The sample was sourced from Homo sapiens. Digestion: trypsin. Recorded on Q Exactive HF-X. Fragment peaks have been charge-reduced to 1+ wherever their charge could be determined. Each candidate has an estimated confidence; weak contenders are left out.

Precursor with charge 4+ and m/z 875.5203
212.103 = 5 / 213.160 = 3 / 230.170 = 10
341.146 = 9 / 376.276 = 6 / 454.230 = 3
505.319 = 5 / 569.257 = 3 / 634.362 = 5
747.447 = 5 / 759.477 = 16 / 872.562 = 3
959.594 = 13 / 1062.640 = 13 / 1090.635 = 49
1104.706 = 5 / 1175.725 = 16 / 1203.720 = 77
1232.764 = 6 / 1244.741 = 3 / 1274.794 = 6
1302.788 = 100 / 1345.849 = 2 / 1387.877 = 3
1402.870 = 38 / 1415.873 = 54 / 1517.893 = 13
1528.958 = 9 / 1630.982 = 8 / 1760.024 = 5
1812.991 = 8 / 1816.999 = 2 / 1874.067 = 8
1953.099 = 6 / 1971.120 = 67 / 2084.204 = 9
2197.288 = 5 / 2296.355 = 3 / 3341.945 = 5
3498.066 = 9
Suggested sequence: [TMT6plex]-GK[TMT6plex]DLSMIVLLPNEIDGLQK[TMT6plex]LEEK[TMT6plex], good or [TMT6plex]-K[TMT6plex]GDLSMIVLLPNEIDGLQK[TMT6plex]LEEK[TMT6plex], speculative
PTMs: a TMT 6/10/11-plex tag on the N-terminus, a TMT 6/10/11-plex tag on K2, a TMT 6/10/11-plex tag on K19 and a TMT 6/10/11-plex tag on K23 | Molecular formula: C146[13C]16H276N32[15N]4O45S | Precursor mass error: -0.9 ppm | Matched intensity: 96% | Measured neutral mass: 3498.052 Da | Residues the ladder does not order: G1-D3
Peaks accounted for, taking the likeliest candidate: 212.103 internal PN, 213.160 internal IV, 230.170 tag ion, 341.146 internal PNE, 376.276 y1, 454.230 internal LPNE, 505.319 y2, 569.257 internal PNEID, 634.362 y3, 747.447 y4, 759.477 b3, 872.562 b4, 959.594 b5, 1062.640 a6, 1090.635 b6, 1104.706 y5, 1175.725 a7, 1203.720 b7, 1232.764 y6, 1274.794 a8, 1302.788 b8, 1345.849 y7, 1387.877 a9, 1402.870 y8, 1415.873 b9, 1517.893 y9, 1528.958 b10, 1630.982 y10, 1760.024 y11, 1874.067 y12, 1953.099 y13-H2O, 1971.120 y13, 2084.204 y14, 2197.288 y15, 2296.355 y16